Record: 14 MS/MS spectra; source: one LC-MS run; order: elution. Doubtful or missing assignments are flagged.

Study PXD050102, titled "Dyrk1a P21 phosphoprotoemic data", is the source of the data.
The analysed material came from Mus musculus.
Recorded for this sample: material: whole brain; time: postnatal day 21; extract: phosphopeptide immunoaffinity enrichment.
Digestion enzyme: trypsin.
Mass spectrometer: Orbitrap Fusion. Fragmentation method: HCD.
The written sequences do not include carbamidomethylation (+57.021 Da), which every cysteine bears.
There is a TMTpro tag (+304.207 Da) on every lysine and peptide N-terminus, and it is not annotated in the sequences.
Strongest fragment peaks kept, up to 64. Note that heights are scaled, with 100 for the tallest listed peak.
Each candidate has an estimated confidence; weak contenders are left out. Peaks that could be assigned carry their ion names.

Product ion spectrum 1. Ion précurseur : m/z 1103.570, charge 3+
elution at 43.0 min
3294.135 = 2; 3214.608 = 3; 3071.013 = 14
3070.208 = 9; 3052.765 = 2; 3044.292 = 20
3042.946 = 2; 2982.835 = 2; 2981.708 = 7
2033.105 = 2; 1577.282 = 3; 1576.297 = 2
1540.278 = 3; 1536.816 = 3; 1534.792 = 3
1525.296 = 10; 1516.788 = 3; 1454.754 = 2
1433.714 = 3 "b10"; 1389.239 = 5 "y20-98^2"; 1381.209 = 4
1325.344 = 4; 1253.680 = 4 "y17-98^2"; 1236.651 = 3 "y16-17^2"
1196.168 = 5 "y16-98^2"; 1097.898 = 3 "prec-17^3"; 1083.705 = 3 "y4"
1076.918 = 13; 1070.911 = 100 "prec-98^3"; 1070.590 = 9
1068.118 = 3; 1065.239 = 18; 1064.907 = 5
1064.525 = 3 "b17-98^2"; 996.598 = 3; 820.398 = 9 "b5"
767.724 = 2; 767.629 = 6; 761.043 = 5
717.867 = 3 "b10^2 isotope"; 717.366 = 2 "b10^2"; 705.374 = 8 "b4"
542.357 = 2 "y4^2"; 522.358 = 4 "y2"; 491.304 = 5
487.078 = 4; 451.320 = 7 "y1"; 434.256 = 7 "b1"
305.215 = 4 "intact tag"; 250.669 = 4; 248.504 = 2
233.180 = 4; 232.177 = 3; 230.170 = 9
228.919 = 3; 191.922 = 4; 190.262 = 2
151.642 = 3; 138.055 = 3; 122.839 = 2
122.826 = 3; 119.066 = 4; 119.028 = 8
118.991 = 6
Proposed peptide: EGVDDQESLRPSNQQAS[+79.9663]KEAK
Estimated confidence: about even, 50%
Other possibilities: EGVDDQESLRPS[+79.9663]NQQASKEAK - less likely, 35%

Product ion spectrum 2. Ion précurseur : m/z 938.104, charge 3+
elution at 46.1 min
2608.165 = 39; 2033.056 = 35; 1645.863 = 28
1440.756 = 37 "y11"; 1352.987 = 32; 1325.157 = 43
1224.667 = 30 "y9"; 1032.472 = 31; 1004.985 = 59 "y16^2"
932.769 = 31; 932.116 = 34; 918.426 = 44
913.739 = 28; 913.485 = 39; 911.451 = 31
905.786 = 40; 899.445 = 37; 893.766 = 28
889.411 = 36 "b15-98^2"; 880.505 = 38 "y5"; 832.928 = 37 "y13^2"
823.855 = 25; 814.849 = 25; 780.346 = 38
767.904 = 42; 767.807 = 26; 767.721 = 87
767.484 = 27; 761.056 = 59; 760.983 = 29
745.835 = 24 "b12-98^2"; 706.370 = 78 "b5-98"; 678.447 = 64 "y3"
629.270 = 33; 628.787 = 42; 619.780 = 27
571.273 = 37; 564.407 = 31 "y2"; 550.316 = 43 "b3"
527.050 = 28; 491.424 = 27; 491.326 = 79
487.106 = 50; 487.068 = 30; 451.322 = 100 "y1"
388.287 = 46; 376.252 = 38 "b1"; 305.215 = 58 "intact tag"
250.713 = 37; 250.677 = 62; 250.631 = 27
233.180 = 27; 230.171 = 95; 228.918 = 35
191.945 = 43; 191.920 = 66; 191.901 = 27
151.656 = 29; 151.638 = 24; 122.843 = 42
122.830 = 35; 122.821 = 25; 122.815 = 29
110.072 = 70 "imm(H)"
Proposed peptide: ASSSS[+79.9663]PCSHSSESSLGSDNIK
Estimated confidence: more likely than not, 80%
Other possibilities: ASSS[+79.9663]SPCSHSSESSLGSDNIK - less likely, 15%

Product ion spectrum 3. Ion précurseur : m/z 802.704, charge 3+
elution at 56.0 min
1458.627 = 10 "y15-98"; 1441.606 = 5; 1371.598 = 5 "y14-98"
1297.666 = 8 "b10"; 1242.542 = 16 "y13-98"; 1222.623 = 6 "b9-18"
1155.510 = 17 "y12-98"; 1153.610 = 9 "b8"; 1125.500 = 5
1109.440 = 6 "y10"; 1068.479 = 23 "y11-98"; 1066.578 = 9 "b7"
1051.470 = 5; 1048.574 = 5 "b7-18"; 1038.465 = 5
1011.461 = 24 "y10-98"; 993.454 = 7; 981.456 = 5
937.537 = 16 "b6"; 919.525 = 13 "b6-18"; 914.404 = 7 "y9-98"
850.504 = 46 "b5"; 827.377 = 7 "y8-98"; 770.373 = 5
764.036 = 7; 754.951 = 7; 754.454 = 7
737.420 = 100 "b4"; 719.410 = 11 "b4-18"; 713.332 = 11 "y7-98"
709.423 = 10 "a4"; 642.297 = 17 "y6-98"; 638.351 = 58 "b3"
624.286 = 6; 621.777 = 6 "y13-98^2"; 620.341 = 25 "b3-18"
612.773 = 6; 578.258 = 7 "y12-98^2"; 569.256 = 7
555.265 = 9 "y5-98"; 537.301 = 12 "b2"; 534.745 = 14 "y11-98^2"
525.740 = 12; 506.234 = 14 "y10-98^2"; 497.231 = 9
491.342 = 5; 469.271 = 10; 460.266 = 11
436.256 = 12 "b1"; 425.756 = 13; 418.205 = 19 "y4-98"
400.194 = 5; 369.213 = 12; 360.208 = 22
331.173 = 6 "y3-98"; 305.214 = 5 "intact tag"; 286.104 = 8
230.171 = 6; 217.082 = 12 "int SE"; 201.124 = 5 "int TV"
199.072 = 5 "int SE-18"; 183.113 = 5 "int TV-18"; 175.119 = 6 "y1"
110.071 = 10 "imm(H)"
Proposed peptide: MTTVLSESSGPSNASHSS[+79.9663]SR
Estimated confidence: about even, 50%
Other possibilities: MTTVLSESSGPSNASHSSS[+79.9663]R - about even, 40%; MTTVLSESSGPSNASHS[+79.9663]SSR - less likely, 5%

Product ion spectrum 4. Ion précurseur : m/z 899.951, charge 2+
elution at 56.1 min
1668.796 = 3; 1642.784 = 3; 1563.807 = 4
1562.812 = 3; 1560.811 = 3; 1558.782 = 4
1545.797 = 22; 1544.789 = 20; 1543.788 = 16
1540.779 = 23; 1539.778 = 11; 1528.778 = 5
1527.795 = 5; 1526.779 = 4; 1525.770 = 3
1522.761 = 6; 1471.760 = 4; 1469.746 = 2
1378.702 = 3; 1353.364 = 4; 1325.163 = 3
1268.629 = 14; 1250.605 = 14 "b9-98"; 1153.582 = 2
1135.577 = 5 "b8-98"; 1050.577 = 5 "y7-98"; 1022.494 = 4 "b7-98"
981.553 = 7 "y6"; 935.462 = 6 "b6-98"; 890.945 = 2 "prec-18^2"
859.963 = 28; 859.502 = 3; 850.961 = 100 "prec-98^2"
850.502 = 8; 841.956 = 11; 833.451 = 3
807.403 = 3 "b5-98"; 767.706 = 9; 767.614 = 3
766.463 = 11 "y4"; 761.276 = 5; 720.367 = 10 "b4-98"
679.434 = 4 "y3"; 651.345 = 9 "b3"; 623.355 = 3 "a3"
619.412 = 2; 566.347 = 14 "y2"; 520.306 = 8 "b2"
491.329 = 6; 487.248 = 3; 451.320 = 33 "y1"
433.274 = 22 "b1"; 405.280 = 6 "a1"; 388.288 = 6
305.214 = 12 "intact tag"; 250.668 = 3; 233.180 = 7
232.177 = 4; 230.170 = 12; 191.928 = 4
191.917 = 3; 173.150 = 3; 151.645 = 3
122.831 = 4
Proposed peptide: QSMS[+79.9663]SQSLDK
Estimated confidence: almost certain, 98%
Modifications: phosphorylation on S4

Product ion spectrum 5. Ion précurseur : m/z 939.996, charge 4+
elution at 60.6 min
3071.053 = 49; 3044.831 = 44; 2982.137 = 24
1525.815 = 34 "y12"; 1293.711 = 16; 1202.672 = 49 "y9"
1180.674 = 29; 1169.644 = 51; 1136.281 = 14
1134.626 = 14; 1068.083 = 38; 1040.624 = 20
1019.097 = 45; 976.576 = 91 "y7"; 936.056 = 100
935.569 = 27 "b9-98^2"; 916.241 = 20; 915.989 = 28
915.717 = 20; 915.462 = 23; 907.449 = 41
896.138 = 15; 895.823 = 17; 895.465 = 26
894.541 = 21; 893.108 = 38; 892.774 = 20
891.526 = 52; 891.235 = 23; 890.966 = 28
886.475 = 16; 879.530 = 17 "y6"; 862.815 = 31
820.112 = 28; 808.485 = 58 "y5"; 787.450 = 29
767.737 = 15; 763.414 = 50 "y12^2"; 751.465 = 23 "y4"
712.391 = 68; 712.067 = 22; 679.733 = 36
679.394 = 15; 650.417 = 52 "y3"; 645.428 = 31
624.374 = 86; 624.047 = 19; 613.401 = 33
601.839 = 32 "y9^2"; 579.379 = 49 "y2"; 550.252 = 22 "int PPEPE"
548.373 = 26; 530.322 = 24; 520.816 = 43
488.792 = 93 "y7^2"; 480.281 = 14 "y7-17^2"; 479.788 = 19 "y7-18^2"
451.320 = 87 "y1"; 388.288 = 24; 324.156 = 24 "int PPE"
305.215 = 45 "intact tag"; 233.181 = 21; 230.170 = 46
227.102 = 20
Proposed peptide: KTSNSVEKT[+79.9663]PS[+79.9663]PPEPEPAGTAQK
Estimated confidence: about even, 40%
Other possibilities: KTSNS[+79.9663]VEKTPS[+79.9663]PPEPEPAGTAQK - less likely, 25%; KTS[+79.9663]NSVEKTPS[+79.9663]PPEPEPAGTAQK - less likely, 15%; KT[+79.9663]SNSVEKTPS[+79.9663]PPEPEPAGTAQK - less likely, 5%

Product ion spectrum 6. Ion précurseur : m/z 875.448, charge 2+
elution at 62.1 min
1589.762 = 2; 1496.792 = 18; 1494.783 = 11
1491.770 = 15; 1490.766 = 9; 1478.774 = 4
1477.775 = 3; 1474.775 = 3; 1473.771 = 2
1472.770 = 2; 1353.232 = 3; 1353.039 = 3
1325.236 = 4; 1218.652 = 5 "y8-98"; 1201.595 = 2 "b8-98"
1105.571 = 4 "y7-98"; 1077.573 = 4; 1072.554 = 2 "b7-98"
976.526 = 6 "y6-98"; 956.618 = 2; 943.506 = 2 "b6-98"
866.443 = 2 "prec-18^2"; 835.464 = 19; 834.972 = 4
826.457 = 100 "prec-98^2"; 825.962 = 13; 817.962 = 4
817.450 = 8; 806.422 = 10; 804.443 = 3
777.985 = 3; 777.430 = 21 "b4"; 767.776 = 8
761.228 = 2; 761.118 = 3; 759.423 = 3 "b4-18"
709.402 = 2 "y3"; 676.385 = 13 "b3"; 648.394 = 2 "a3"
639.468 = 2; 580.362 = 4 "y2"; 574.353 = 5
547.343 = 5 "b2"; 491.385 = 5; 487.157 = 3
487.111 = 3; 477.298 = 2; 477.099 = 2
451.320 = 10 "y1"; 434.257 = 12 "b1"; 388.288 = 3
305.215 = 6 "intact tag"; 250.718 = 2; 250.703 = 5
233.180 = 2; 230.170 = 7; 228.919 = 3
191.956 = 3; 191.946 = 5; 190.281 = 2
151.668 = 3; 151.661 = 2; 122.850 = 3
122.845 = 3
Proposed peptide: ELETPS[+79.9663]EEK
Estimated confidence: highly likely, 95%
Modifications: phosphorylation on S6

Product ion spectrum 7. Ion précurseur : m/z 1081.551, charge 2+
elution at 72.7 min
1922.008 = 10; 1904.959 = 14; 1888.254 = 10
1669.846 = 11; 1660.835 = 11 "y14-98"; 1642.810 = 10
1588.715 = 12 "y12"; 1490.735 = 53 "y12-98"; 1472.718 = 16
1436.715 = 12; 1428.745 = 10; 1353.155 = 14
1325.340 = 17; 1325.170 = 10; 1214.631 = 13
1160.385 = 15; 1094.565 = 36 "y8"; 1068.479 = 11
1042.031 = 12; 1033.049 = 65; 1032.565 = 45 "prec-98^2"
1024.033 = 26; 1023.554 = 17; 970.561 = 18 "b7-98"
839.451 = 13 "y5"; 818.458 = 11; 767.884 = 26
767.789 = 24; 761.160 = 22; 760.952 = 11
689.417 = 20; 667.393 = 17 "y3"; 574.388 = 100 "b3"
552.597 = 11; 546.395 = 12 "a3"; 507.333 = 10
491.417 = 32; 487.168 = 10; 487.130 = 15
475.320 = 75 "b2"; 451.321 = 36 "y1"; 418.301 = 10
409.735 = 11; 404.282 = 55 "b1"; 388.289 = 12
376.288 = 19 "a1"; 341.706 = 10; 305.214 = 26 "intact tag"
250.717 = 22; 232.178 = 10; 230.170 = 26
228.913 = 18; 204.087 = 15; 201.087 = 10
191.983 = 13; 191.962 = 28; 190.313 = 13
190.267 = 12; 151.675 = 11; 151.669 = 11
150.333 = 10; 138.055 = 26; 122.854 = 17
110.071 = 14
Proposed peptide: VAVPTES[+79.9663]PGTGDSEK
Estimated confidence: highly likely, 90%
Other possibilities: VAVPT[+79.9663]ESPGTGDSEK - less likely, 5%
Modifications: phosphorylation on S7

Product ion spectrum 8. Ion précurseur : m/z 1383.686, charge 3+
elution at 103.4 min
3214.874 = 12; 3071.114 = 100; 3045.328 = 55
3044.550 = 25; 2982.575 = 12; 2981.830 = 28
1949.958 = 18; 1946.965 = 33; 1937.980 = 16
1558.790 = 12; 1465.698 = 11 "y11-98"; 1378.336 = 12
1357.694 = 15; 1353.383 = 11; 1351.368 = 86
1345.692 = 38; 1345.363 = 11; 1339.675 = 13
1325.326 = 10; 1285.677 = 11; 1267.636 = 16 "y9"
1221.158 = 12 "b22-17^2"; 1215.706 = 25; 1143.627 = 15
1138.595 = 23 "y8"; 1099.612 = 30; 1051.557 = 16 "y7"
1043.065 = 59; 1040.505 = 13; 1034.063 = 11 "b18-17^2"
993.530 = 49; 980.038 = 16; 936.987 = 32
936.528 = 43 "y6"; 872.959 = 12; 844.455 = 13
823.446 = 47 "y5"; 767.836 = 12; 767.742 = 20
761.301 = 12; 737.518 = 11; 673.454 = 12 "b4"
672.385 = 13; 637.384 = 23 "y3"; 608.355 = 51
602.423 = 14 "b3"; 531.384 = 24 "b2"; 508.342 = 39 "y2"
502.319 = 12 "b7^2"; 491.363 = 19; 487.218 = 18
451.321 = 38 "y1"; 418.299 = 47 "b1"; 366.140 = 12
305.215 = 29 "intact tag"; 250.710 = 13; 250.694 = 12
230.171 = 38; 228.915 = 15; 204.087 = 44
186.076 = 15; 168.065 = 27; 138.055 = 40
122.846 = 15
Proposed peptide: LIAASSRPNQAGSEGQLVLSSSQS[+79.9663]EESDLGEEGK
Estimated confidence: about even, 40%
Other possibilities: LIAASSRPNQAGSEGQLVLS[+79.9663]SSQSEESDLGEEGK - less likely, 15%; LIAASSRPNQAGSEGQLVLSS[+79.9663]SQSEESDLGEEGK - less likely, 15%; LIAASSRPNQAGSEGQLVLSSS[+79.9663]QSEESDLGEEGK - less likely, 10%

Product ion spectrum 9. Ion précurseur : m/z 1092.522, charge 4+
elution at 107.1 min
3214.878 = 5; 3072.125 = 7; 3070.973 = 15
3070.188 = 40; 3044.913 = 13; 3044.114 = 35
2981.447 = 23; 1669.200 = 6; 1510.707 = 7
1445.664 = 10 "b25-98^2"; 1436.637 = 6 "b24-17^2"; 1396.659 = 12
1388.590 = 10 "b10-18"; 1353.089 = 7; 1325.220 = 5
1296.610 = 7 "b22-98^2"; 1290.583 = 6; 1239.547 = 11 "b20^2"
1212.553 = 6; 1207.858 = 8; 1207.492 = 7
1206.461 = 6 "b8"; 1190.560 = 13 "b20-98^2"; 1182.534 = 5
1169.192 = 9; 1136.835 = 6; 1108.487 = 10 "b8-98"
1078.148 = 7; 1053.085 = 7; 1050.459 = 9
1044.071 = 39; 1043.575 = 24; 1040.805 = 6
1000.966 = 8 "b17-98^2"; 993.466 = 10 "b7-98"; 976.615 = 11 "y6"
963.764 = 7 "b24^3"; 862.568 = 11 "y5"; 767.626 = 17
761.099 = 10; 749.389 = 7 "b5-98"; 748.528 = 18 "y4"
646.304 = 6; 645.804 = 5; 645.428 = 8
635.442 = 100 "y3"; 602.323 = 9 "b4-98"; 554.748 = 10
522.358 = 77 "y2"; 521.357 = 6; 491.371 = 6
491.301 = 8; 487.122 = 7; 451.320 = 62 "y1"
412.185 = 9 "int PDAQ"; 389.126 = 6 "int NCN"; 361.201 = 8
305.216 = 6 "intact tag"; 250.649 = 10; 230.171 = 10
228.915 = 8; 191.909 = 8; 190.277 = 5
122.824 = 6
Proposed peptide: NGGS[+79.9663]FEDDLSLGAEANHLHEPDAQVENCNNILAK
Estimated confidence: highly likely, 90%
Modifications: phosphorylation on S4

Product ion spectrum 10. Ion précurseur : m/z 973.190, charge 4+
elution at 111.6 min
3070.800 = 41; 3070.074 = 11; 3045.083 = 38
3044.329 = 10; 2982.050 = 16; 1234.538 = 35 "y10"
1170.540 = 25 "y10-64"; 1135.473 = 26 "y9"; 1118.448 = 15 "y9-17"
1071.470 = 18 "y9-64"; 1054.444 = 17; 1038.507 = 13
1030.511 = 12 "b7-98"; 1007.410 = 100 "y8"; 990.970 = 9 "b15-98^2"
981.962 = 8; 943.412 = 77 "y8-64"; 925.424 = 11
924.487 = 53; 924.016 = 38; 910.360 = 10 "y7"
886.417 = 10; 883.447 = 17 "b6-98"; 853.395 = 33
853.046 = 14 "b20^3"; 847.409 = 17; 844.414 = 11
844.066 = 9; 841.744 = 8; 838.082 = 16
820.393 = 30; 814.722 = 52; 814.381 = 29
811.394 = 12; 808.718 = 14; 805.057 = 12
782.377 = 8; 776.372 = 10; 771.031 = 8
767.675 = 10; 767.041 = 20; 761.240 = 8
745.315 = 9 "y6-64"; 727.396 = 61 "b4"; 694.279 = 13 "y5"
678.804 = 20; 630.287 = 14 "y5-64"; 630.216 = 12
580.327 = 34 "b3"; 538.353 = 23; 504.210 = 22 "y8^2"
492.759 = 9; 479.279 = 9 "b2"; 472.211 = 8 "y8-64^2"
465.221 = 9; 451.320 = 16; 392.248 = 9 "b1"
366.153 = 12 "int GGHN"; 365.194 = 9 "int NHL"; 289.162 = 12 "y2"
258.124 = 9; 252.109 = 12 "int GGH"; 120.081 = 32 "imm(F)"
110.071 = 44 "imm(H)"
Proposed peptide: SSTFS[+79.9663]SFDNDIENHLIGGHNVVQPTDM[+15.9949]EENR
Estimated confidence: about even, 50%
Other possibilities: SSTFSS[+79.9663]FDNDIENHLIGGHNVVQPTDM[+15.9949]EENR - less likely, 35%

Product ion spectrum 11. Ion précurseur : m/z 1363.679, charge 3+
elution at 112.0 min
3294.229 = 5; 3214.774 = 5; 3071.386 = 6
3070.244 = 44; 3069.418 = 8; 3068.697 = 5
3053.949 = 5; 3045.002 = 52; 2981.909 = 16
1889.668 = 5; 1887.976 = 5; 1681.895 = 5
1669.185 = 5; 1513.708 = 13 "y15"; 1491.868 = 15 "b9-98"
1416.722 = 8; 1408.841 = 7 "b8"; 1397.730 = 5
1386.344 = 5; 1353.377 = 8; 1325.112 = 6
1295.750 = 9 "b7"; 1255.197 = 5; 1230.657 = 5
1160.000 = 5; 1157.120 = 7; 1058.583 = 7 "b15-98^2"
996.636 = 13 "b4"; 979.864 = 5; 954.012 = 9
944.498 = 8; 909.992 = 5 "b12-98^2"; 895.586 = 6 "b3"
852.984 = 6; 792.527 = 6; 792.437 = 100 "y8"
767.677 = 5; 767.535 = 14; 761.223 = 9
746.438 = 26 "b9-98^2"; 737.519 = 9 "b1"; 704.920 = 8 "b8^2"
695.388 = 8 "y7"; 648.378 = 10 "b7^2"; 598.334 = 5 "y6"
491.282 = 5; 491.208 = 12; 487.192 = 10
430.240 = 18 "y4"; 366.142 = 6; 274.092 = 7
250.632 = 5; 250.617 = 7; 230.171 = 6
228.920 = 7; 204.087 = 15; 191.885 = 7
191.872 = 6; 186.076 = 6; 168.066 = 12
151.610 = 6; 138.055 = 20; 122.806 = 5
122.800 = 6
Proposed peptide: KGTTPSDLT[+79.9663]PDDSPLQSFPAS[+79.9663]PTSTPPPAPASR
Estimated confidence: less likely, 35%
Other possibilities: KGTTPSDLT[+79.9663]PDDSPLQSFPASPTST[+79.9663]PPPAPASR - less likely, 25%; KGTTPSDLT[+79.9663]PDDSPLQSFPASPTS[+79.9663]TPPPAPASR - less likely, 10%; KGTTPSDLT[+79.9663]PDDSPLQSFPASPT[+79.9663]STPPPAPASR - less likely, 10%

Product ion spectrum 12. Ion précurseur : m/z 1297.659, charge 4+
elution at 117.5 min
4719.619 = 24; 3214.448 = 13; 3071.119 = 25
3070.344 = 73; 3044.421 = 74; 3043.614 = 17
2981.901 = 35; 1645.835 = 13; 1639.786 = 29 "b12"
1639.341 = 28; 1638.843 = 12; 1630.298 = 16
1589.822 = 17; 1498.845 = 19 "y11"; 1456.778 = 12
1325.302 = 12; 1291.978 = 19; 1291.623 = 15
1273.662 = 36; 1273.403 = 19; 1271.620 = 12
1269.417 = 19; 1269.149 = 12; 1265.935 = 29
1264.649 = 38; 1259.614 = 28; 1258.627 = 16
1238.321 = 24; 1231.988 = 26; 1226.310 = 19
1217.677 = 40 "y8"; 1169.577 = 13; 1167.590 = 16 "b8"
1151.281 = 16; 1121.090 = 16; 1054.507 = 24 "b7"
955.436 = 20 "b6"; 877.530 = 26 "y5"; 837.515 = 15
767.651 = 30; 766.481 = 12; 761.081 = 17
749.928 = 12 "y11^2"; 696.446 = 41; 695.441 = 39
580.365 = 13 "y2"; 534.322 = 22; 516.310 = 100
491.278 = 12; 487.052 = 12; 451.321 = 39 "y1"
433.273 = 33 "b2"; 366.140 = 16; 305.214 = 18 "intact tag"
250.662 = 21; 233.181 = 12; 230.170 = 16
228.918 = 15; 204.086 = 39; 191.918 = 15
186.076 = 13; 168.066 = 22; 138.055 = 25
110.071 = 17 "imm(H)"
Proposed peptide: AGDDYEVLELDDVPKENTS[+79.9663]GSSSLDQVHPALPNEPTVEK
Estimated confidence: less likely, 20%
Other possibilities: AGDDYEVLELDDVPKENTSGS[+79.9663]SSLDQVHPALPNEPTVEK - less likely, 20%; AGDDYEVLELDDVPKENTSGSS[+79.9663]SLDQVHPALPNEPTVEK - less likely, 20%; AGDDYEVLELDDVPKENTSGSSS[+79.9663]LDQVHPALPNEPTVEK - less likely, 20%

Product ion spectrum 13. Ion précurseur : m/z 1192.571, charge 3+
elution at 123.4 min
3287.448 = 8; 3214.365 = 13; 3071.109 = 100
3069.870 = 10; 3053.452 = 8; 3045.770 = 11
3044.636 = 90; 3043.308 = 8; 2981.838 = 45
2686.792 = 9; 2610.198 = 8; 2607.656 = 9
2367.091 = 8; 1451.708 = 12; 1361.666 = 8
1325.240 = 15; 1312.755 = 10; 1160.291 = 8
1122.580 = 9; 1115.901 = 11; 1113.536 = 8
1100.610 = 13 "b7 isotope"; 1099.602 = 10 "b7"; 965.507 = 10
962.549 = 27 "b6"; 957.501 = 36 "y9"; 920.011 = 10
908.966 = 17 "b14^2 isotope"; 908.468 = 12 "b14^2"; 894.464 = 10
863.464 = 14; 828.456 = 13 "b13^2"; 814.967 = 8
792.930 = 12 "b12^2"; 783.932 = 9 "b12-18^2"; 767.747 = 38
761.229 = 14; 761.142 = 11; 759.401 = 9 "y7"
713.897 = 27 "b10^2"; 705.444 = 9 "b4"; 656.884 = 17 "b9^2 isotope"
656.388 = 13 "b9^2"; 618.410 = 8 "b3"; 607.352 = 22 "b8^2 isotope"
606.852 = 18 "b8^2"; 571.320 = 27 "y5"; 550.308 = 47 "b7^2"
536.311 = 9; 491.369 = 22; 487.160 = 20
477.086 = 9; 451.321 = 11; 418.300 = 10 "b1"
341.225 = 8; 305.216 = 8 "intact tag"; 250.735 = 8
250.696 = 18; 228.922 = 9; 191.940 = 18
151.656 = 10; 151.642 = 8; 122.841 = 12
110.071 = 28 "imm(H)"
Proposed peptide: LSLSQEHLVDTGACLPSASS[+79.9663]T[+79.9663]PTSTPELGR
Estimated confidence: less likely, 20%
Other possibilities: LSLSQEHLVDTGACLPSAS[+79.9663]ST[+79.9663]PTSTPELGR - less likely, 20%; LSLSQEHLVDTGACLPS[+79.9663]ASST[+79.9663]PTSTPELGR - less likely, 20%; LSLSQEHLVDTGACLPS[+79.9663]ASS[+79.9663]TPTSTPELGR - less likely, 10%

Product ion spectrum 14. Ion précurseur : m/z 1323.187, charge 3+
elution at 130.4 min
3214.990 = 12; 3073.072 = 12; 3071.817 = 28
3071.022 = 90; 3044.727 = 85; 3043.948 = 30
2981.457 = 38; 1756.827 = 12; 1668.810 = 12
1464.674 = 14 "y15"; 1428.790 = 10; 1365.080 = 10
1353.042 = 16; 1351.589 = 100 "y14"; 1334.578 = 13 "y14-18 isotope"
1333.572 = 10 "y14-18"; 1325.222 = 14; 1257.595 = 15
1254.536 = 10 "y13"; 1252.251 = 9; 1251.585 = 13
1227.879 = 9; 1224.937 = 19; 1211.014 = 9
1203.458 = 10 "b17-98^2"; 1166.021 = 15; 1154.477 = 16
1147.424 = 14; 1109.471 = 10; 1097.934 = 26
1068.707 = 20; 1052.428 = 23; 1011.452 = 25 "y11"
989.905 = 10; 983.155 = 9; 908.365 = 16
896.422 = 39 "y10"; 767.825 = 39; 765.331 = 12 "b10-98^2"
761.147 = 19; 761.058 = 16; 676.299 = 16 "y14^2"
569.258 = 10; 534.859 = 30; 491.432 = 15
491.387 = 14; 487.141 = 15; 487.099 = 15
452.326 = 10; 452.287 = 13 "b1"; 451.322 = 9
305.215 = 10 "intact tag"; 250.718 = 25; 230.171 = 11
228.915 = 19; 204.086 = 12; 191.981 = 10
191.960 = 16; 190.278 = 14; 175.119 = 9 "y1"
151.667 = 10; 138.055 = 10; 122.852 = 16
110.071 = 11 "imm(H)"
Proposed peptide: FYYS[+79.9663]EEDHGDGCS[+79.9663]YTDLLPQDDGGGGGYSSVR
Estimated confidence: less likely, 35%
Other possibilities: FYYS[+79.9663]EEDHGDGCSYT[+79.9663]DLLPQDDGGGGGYSSVR - less likely, 20%; FYYS[+79.9663]EEDHGDGCSY[+79.9663]TDLLPQDDGGGGGYSSVR - less likely, 15%; FYY[+79.9663]S[+79.9663]EEDHGDGCSYTDLLPQDDGGGGGYSSVR - less likely, 10%